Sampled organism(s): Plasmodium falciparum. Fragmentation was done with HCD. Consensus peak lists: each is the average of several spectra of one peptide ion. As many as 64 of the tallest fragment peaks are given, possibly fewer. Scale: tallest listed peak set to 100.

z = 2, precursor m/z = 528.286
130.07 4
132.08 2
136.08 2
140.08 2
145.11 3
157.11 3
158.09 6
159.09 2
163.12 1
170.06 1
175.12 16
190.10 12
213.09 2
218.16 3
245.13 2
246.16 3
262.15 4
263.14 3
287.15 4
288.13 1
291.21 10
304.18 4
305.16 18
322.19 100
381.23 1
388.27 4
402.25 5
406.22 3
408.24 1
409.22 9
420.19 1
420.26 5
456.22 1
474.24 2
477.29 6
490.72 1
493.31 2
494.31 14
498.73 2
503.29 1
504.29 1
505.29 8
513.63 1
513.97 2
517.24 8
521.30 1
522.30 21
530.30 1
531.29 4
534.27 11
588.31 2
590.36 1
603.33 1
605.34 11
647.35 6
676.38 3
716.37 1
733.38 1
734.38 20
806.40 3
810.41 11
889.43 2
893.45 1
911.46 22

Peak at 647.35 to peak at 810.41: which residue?
Measured gap 163.06 versus residue mass 163.06: a match to tyrosine (Y).

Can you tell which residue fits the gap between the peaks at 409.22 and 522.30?
The observed gap, 113.08, agrees with the residue mass of leucine or isoleucine (L/I), 113.08.

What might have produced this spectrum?
[iTRAQ4plex]-TYLPDFR
Reliability: confident, 99%
Other possibilities: none found

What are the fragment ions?
y2: 322.19
b3: 522.30
b5: 734.38
y2-NH3: 305.16
y1: 175.12
a3: 494.31
y6: 810.41
y4: 534.27
b2: 409.22
y4-NH3: 517.24
y1-NH3: 158.09
y5: 647.35
y2-H2O: 304.18
a1: 218.16
b1: 246.16
y1-H2O: 157.11
tag ion: 145.11
internal-PD: 213.09
Y immonium: 136.08
a2: 381.23
b5-H2O: 716.37
b3-H2O: 504.29
y3-NH3: 420.19

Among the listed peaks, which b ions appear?
b1, b2, b3 and b5.

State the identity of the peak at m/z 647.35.
Identity of m/z 647.35: y5 - the last 5 residues (LPDFR), charge 1+.

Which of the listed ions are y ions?
y1, y2, y4, y5 and y6.